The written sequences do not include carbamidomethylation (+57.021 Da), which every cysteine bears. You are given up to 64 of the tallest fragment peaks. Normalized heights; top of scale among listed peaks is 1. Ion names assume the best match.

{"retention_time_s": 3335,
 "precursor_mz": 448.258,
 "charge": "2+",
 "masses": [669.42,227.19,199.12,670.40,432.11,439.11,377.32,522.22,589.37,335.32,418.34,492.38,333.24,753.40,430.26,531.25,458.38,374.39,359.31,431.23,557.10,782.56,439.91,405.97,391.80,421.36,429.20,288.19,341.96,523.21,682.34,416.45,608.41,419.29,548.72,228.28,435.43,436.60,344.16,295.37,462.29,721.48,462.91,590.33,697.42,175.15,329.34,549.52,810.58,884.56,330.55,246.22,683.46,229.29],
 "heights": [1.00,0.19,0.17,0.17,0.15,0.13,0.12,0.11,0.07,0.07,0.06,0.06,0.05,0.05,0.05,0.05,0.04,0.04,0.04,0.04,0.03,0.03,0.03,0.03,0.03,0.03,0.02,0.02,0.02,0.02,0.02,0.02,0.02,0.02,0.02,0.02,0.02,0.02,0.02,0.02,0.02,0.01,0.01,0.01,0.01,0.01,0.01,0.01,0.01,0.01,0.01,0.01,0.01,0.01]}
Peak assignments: 669.42 y5, 227.19 b2, 199.12 a2, 670.40 y5 isotope, 439.11 precursor-H2O 2+, 522.22 y4, 335.32 y5 2+, 418.34 y3-NH3, 374.39 b3, 782.56 y6, 391.80 y6 2+, 288.19 y2, 523.21 y4 isotope, 419.29 y3-NH3 isotope
Likeliest peptide: LLFSM(ox)LR, probability 99%
PTMs: oxidation on M5; Explained intensity: 63%; Cleavages seen: 4 of 6; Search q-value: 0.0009; Protein match: Neurobeachin (Nbea, Q9EPN1)

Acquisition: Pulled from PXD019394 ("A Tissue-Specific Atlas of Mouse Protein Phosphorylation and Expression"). Species of origin: Mus musculus. Recorded for this sample: run type: fraction series; material: brain; extract: whole proteome, in-gel tryptic digest; fraction: 1. The enzyme used for digestion was trypsin. Tandem mass spectra were obtained on LTQ Orbitrap by means of CID fragmentation. Fragment masses are of low resolution, good to about 0.5 m/z.